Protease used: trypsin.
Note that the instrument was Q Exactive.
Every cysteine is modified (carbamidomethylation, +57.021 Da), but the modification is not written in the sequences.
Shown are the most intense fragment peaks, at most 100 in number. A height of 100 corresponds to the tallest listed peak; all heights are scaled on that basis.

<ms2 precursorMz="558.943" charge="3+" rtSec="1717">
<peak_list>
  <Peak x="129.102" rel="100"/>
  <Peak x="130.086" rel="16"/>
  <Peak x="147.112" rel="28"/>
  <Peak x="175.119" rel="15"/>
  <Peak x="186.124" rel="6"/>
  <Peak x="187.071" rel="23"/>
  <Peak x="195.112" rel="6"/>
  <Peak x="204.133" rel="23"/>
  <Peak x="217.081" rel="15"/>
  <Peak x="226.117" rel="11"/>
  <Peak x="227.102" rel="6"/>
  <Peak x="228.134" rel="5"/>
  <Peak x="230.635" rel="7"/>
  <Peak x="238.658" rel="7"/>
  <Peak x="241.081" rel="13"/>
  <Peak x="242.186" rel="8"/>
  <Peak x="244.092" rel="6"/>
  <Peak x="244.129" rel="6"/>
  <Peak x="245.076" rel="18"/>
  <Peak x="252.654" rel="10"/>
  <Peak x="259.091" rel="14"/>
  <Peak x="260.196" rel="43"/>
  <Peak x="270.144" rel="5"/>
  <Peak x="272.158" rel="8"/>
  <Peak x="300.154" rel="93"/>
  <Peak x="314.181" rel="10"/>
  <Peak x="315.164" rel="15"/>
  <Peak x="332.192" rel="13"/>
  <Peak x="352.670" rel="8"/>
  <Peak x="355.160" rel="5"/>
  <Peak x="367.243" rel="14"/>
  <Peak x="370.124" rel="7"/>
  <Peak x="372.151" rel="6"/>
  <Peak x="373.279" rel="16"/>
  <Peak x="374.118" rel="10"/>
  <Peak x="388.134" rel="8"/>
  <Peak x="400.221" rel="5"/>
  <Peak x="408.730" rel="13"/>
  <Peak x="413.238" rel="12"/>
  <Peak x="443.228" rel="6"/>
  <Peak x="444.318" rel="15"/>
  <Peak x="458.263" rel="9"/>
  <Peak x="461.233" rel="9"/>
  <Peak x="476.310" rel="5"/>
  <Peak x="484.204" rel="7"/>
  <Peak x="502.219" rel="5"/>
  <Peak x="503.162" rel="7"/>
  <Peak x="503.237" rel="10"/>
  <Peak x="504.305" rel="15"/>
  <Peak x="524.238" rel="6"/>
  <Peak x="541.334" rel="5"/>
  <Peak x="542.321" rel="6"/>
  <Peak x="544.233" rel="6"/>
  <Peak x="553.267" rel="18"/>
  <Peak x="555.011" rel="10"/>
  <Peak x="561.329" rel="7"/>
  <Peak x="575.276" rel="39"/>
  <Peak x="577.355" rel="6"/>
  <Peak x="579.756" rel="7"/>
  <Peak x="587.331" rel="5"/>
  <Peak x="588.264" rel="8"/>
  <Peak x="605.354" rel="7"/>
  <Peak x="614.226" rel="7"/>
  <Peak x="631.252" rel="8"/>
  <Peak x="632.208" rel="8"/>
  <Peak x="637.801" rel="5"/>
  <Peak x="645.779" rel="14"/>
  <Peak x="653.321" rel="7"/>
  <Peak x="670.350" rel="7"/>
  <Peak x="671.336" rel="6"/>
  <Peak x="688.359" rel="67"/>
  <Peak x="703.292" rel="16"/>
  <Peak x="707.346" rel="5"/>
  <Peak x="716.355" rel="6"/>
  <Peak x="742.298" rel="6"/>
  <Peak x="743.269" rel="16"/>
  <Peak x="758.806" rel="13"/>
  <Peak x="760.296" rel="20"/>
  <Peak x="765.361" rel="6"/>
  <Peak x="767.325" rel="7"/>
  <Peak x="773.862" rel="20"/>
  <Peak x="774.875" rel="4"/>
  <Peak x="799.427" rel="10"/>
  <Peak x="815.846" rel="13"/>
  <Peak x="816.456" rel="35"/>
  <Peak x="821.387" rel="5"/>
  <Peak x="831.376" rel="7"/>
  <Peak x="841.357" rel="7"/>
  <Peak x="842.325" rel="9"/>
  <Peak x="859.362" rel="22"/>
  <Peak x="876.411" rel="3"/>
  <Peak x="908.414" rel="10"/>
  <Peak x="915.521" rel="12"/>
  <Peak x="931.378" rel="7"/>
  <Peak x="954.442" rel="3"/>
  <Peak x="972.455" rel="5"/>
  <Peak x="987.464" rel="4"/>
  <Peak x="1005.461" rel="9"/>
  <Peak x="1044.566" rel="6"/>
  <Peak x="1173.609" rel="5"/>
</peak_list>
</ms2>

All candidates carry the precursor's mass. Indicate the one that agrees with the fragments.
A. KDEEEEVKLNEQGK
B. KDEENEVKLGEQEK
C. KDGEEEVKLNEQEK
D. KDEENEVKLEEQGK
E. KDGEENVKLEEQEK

Answer: A

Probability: 99%
Assigned peaks: 129.102 is y1-H2O | 130.086 is y1-NH3 | 147.112 is y1 | 186.124 is y2-H2O | 204.133 is y2 | 217.081 is int(DE-CO) | 226.117 is b2-H2O | 227.102 is b2-NH3 | 228.134 is int(LN) | 241.081 is int(EE-H2O) | 242.186 is int(KL) | 244.092 is int(NE) | 244.129 is b2 | 245.076 is int(DE) | 259.091 is int(EE) | 314.181 is y3-H2O | 315.164 is y3-NH3 | 332.192 is y3 | 355.160 is b3-H2O | 370.124 is int(EEE-H2O) | 372.151 is int(NEQ) | 374.118 is int(DEE) | 388.134 is int(EEE) | 400.221 is y7-NH3^2 | 408.730 is y7^2 | 443.228 is y4-H2O | 458.263 is y8^2 | 461.233 is y4 | 484.204 is b4-H2O | 503.162 is int(DEEE) | 553.267 is prec-NH3^3 | 575.276 is y5 | 614.226 is b5-NH3 | 631.252 is b5 | 670.350 is y6-H2O | 671.336 is y6-NH3 | 688.359 is y6 | 707.346 is y12-H2O^2 | 716.355 is y12^2 | 743.269 is b6-NH3 | 760.296 is b6 | 773.862 is y13^2 | 799.427 is y7-NH3 | 816.456 is y7 | 841.357 is b7-H2O | 859.362 is b7 | 915.521 is y8 | 987.464 is b8 | 1044.566 is y9 | 1173.609 is y10